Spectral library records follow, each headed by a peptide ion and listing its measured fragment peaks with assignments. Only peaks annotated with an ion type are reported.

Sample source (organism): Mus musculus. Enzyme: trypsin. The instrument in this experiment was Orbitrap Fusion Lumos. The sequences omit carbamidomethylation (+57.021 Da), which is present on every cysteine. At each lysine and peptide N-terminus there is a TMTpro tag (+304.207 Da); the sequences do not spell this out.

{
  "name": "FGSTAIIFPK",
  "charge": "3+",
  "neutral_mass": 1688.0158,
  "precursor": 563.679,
  "productMz": [120.080, 305.214, 451.319, 452.282, 548.372, 596.335, 679.372, 695.440, 697.383, 740.424, 750.410, 768.417, 881.503, 994.586],
  "abundance": [36, 21, 100, 5, 60, 4, 18, 8, 13, 5, 14, 52, 29, 5],
  "ion": ["F immonium", "whole tag", "y1", "b1", "y2", "b3", "b4-H2O", "y3", "b4", "a5", "b5-H2O", "b5", "b6", "b7"]
}
Reliability: near certain, 99%